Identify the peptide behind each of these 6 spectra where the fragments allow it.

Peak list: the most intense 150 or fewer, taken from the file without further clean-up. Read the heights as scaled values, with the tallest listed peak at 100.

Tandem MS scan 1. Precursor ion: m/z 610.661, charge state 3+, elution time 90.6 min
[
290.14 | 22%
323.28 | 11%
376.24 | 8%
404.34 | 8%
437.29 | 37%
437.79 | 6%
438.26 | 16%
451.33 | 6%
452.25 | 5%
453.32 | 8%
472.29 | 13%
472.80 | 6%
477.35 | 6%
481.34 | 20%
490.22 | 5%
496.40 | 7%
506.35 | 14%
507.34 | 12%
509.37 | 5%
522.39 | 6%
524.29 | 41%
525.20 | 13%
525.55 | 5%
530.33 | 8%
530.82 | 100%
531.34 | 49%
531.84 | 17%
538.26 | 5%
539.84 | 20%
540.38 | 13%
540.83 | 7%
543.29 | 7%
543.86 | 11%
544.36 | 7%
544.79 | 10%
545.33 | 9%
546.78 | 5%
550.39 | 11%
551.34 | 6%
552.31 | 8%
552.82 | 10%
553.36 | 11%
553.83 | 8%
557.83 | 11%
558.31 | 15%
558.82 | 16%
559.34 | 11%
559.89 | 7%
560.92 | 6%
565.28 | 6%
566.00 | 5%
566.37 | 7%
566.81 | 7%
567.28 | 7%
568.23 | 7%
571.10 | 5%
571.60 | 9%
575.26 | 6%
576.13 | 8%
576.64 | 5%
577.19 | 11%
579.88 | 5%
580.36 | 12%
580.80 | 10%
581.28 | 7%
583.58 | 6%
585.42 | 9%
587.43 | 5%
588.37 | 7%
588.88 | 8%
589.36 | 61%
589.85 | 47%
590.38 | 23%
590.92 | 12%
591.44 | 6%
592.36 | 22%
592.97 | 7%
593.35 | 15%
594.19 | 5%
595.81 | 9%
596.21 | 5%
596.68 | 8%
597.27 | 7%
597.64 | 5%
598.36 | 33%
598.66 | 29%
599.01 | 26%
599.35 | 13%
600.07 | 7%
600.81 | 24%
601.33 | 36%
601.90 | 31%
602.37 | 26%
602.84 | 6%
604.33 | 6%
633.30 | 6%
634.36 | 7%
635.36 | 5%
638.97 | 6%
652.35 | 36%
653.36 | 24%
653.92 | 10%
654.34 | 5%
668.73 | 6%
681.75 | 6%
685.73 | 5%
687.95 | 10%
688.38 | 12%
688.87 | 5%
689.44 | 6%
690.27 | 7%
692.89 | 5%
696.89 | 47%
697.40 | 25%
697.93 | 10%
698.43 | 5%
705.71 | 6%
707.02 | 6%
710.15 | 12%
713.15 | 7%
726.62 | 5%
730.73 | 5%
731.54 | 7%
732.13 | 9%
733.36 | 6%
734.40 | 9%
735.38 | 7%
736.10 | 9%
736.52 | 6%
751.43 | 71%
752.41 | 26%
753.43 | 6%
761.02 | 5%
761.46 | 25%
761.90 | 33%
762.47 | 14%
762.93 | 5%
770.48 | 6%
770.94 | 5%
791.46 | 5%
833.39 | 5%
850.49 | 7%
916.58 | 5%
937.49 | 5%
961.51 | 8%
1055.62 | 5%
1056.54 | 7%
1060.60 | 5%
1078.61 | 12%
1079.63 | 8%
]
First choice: (itraq8)-VTQGTTSVVQSFN(deam)R picked at isotope +1, 90%
Calculated mass: 1827.9633 Da; Neutral mass: 1828.961 Da (M+1 peak)
Explained peaks:
mz,ion
290.14,y2
376.24,y6++ or a1
404.34,b1
437.29,y3
477.35,a2
524.29,y4
525.20,y4 iso1
530.82,b8-H2O++
539.84,b8++
589.36,b9++
599.01,y11++
634.36,y5-H2O
652.35,y5
696.89,b11++
734.40,y6-NH3
751.43,y6
752.41,y6 iso1
791.46,b5
850.49,y7
937.49,y8
961.51,b7-H2O
1078.61,b8
1079.63,b8 iso1

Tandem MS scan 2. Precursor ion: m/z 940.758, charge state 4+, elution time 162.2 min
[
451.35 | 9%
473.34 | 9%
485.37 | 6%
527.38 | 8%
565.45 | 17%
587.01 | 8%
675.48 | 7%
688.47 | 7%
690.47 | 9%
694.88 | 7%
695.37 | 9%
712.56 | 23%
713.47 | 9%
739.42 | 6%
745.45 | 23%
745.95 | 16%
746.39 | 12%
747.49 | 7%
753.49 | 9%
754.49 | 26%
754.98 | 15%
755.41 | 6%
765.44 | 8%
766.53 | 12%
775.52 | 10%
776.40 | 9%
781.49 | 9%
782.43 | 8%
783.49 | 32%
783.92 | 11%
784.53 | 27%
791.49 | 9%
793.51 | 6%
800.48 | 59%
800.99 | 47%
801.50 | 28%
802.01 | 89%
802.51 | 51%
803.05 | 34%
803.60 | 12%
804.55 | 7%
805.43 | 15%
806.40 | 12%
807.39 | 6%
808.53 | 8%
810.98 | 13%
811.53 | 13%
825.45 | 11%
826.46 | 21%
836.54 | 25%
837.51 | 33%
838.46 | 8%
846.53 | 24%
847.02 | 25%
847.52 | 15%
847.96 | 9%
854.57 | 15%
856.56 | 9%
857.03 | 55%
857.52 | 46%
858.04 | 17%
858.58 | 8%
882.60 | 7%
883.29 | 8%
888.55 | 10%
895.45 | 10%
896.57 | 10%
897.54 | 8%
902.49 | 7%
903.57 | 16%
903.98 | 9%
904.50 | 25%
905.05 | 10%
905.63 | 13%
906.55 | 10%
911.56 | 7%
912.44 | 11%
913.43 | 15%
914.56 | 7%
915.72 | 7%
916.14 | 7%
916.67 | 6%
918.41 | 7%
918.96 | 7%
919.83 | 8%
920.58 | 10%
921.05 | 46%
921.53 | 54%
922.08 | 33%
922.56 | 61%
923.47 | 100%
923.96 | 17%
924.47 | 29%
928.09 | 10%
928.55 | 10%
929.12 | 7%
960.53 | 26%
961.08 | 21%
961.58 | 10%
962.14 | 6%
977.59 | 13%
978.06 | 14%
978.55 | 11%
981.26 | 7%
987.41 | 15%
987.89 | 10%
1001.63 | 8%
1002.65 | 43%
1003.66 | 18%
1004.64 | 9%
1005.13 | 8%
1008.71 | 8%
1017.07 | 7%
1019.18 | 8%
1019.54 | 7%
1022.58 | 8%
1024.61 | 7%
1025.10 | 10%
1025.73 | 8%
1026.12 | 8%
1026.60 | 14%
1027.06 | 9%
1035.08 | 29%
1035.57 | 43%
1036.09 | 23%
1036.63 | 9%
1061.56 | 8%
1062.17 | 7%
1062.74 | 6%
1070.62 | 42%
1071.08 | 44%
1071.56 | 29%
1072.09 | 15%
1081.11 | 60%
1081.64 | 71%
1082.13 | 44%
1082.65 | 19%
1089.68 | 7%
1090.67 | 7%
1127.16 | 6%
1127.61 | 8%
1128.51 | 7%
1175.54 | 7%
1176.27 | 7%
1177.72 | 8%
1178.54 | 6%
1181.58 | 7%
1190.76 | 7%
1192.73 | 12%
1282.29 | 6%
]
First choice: (itraq8)-SGLIEVVSTSETIADIQLNSSN(deam)VAATAAFNK(itraq8), 35%; or (itraq8)-SGLIEVVSTSETIADIQLN(deam)SSNVAATAAFNK(itraq8), 30%; or (itraq8)-SGLIEVVSTSETIADIQ(deam)LNSSNVAATAAFNK(itraq8), 15%; or other, 20%
Neutral mass: 3759.003 Da
Explained peaks (top candidate):
mz,ion
451.35,y1
565.45,y2
675.48,b4
712.56,y3
713.47,y3 iso1
783.49,y4
800.48,y13++
854.57,y5
857.03,y14++
903.57,b6
903.98,b15++
921.05,y15++
960.53,b16++
977.59,y16++
1002.65,b7
1003.66,b7 iso1
1026.60,y7
1035.08,y17++
1070.62,y18++
1081.11,b18++
1089.68,b8
1127.16,y19++
1177.72,y20++
1190.76,b9

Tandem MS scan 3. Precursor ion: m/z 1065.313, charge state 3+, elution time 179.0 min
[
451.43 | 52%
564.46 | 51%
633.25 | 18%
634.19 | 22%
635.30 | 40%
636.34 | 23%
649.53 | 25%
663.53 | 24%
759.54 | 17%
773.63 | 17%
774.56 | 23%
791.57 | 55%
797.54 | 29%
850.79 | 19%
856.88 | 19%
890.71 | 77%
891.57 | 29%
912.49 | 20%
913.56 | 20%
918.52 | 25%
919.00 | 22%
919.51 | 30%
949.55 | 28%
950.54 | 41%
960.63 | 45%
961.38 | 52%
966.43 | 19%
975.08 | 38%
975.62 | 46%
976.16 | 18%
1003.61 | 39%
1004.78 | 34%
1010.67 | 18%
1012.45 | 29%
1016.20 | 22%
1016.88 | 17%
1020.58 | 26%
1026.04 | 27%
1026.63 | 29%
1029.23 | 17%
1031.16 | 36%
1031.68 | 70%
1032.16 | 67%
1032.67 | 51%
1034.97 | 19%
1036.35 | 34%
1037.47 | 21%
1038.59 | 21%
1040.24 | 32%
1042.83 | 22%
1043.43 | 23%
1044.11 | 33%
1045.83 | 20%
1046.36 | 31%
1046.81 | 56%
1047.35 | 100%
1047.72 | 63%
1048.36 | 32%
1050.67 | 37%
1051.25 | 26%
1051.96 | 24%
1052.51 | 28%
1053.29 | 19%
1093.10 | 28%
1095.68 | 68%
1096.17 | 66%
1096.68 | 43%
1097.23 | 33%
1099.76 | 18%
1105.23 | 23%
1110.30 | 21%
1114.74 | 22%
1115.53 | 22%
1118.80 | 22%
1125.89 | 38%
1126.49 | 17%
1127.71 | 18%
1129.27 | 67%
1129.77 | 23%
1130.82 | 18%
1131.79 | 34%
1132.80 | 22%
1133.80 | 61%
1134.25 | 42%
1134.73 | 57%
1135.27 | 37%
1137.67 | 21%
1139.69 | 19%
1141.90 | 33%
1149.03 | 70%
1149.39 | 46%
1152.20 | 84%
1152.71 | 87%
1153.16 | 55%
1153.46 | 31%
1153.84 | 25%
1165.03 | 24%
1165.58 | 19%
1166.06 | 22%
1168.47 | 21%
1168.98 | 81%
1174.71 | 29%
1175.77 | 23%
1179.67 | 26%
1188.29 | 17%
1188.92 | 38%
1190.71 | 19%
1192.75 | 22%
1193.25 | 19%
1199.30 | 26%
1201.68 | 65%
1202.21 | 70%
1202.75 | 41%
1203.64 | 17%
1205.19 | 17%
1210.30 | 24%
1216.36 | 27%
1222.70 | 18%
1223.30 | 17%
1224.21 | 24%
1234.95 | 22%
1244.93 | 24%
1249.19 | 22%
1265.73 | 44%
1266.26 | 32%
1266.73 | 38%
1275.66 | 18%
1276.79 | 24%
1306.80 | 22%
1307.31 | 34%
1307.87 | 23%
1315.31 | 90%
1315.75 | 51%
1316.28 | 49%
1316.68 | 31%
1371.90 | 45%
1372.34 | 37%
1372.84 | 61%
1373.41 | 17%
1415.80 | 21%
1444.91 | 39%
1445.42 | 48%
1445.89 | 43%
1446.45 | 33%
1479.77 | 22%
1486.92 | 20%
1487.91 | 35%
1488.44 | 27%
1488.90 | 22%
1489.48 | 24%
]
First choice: (itraq8)-YLTDDK(itraq8)LSQYLIQLVQVLK(itraq8) picked at isotope +1, 90%; or (itraq8)-YLTDDK(itraq8)LSQ(deam)YLIQLVQVLK(itraq8), 10%
Calculated mass: 3191.8938 Da; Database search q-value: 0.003; Neutral mass: 3192.917 Da (M+1 peak)
Explained peaks (top candidate):
mz,ion
451.43,y1
564.46,y2
663.53,y3
791.57,y4
797.54,b4
890.71,y5
891.57,y5 iso1
912.49,b5
918.52,b10++
975.08,b11++
1003.61,y6
1031.68,b12++
1095.68,b13++
1131.79,y7
1132.80,y7 iso1
1152.20,b14++
1201.68,b15++
1244.93,y8
1265.73,b16++
1315.31,b17++
1371.90,b18++

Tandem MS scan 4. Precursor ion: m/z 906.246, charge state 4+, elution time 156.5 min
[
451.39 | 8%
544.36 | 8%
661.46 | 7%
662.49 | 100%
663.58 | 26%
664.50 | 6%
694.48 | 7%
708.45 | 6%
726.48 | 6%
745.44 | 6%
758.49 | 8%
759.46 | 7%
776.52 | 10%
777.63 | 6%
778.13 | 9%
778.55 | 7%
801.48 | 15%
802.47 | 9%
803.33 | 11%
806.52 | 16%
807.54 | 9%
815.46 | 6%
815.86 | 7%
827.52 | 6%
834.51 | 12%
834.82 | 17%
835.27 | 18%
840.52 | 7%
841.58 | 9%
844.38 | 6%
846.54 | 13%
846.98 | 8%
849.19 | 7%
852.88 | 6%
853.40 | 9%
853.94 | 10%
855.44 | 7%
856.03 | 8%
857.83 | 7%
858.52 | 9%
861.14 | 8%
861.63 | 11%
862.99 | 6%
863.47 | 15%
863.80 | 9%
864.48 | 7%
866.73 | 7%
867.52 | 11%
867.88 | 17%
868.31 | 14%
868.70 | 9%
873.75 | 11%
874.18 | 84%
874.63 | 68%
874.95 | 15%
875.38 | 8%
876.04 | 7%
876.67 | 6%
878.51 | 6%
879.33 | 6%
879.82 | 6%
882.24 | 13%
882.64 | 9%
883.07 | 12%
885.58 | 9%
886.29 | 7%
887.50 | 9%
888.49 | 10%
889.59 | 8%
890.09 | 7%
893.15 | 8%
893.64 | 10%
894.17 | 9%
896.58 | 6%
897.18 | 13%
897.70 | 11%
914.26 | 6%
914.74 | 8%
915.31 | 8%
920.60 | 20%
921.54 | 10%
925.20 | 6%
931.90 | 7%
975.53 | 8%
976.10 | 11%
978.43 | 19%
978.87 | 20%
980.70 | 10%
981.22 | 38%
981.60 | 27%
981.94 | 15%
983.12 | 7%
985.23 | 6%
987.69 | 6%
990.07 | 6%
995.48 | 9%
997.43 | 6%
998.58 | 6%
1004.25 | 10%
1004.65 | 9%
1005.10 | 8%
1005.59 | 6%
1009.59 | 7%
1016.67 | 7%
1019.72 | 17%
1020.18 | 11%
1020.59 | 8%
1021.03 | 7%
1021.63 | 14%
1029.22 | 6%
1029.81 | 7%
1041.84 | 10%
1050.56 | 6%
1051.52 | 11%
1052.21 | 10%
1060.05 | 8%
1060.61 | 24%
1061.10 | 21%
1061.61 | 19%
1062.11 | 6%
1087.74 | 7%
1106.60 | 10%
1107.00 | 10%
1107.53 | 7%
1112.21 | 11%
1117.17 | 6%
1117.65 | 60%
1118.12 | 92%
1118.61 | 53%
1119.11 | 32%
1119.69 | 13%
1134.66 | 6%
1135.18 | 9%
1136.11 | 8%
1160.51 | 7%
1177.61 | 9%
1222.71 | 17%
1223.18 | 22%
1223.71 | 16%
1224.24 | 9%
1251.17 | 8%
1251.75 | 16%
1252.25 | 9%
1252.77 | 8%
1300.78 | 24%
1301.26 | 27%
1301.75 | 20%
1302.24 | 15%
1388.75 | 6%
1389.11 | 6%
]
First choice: (itraq8)-M(ox)ALNLWPVPHGLEDLLNPIGVTGSNPNK(itraq8) picked at isotope +1, 60%; or (itraq8)-M(ox)ALNLWPVPHGLEDLLN(deam)PIGVTGSNPNK(itraq8), 20%; or (itraq8)-M(ox)ALN(deam)LWPVPHGLEDLLNPIGVTGSNPNK(itraq8), 5%; or other, 15%
Neutral mass: 3620.955 Da (M+1 peak)
Explained peaks (top candidate):
mz,ion
451.39,y1
662.49,y3
663.58,y3 iso1
776.52,y4
777.63,y4 iso1
846.54,b5-NH3 or y5-NH3
863.47,y5 or b5
920.60,y6
921.54,y6 iso1
1004.25,b15++
1021.63,y7
1060.61,b16++
1117.65,b17++
1177.61,y9
1222.71,b19++
1300.78,b21++

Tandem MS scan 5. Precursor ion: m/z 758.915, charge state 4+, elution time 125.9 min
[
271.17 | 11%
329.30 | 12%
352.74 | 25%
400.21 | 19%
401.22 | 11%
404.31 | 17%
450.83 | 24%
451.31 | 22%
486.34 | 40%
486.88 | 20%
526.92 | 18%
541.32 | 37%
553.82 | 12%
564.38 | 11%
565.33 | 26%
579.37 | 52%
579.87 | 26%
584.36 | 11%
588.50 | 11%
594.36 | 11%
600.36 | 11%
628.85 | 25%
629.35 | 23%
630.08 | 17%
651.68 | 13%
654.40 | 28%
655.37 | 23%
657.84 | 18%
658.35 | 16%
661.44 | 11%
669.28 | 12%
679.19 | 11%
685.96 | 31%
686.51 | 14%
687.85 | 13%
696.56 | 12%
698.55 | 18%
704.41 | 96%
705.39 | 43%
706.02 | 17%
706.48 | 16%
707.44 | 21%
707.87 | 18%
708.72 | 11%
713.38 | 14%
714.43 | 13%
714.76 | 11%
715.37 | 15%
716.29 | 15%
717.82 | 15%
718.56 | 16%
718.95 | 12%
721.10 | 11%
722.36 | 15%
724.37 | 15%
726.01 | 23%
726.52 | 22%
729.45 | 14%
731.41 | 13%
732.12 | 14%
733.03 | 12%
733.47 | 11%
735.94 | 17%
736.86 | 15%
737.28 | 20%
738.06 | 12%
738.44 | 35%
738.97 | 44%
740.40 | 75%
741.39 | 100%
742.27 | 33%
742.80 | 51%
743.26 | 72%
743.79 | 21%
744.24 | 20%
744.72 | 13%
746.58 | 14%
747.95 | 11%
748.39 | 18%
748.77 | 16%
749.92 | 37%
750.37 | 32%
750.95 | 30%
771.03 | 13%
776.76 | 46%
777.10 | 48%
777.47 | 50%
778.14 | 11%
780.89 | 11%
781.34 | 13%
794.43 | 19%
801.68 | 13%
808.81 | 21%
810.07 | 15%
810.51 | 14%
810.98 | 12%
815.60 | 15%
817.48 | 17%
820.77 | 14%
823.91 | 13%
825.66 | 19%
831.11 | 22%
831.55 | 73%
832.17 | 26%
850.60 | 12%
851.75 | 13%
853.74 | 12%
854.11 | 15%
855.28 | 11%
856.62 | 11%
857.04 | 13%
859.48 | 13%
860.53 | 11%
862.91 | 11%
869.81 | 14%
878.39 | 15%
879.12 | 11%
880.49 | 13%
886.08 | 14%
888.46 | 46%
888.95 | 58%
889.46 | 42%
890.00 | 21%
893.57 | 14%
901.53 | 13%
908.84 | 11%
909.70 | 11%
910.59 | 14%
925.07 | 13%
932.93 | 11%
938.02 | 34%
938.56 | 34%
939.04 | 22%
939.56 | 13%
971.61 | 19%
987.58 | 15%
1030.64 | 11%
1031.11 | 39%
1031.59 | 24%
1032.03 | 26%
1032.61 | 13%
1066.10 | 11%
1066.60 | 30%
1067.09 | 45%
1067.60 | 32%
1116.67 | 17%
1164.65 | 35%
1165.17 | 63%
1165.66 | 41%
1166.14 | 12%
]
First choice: (itraq8)-VHYPVAWVN(deam)TM(ox)VFDFK(itraq8)GQLR, 55%; or (itraq8)-VHYPVAWVNTM(ox)VFDFK(itraq8)GQLR picked at isotope +1, 40%
Neutral mass: 3031.631 Da
Explained peaks (top candidate):
mz,ion
404.31,b1
486.34,b6++
541.32,b2
579.37,b7++
704.41,b3
705.39,b3 iso1
777.47,y17+++
780.89,y10++
810.51,b11++
831.55,y11++ or y18+++
888.95,y12++
938.56,y13++
971.61,b6
1031.59,y14++
1067.09,y15++
1116.67,y16++
1165.17,y17++

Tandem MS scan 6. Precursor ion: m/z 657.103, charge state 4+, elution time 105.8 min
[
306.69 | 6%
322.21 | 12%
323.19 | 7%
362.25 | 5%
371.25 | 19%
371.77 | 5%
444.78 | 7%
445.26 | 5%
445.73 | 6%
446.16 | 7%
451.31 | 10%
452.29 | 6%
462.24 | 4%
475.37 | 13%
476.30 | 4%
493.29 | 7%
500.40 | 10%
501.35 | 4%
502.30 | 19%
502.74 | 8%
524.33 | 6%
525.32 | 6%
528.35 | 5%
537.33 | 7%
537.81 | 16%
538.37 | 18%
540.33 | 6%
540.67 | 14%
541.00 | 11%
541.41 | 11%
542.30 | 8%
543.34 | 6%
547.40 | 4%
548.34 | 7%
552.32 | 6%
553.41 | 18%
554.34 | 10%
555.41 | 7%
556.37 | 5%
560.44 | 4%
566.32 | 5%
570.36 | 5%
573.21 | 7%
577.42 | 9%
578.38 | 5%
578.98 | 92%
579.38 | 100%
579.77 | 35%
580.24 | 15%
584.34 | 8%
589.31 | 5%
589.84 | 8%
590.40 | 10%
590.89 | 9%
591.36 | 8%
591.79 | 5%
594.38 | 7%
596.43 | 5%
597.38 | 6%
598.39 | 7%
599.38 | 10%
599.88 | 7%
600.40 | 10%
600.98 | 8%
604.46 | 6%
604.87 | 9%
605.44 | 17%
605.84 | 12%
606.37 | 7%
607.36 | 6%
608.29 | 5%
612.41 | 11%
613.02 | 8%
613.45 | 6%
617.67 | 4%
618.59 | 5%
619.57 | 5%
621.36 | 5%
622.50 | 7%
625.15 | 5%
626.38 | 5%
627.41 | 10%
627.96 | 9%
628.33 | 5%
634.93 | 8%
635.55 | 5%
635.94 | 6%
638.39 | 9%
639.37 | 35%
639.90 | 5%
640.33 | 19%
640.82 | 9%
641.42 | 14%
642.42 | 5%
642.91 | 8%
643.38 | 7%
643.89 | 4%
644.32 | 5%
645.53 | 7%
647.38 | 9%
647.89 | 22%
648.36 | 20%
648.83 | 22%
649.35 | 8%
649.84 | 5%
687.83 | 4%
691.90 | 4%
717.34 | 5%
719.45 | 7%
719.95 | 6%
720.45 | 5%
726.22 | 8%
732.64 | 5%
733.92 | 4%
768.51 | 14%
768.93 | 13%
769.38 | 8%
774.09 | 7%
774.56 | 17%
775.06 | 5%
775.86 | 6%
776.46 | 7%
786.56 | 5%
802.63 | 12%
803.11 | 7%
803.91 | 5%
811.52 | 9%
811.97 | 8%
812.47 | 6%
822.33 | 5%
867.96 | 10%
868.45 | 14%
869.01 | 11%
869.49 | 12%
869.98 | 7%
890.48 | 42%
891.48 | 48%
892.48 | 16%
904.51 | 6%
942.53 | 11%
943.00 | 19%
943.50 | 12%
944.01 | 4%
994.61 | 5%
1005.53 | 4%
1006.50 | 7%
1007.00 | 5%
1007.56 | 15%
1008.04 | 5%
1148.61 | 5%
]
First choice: (itraq8)-GLHEFDALK(itraq8)DPEVN(deam)EFR, 70%; or (itraq8)-GLHEFDALK(itraq8)DPEVNEFR picked at isotope +1, 20%
Neutral mass: 2624.383 Da
Explained peaks (top candidate):
mz,ion
322.21,y2
362.25,b1
371.25,b4++
451.31,y3
475.37,b2
476.30,b2 iso1
502.30,b6++
537.81,b7++
566.32,y4
579.38,b10+++
584.34,a3
612.41,b3
867.96,b10++
891.48,y7
892.48,y7 iso1
943.00,y13++
1006.50,y8
1007.56,y14++

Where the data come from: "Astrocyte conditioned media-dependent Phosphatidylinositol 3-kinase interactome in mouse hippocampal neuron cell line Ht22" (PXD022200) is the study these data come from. The sample was obtained from Mus musculus. The study asks which proteins bind neuronal PI3K in response to astrocyte-secreted signals. Light formalin crosslinking, p85 PI3K immunoprecipitation, urea denaturation, TCEP/4-vinylpyridine, trypsin digest, iTRAQ 8plex, pooled; C18 pH 2 cleanup plus high-pH RP fractions; 260-min nano-LC C18, Orbitrap Fusion SPS-MS3 reporter quantification. Recorded for this sample: strain: Ht22; material: cells; extract: PI3K p85 immunoprecipitate; mixed channels: astrocyte conditioned media x3, cell-free media x3, blocking-peptide negative control. The digesting enzyme was trypsin. Spectra were recorded on Orbitrap Fusion using CID fragmentation. Expect fragment mass errors of up to 0.5 m/z.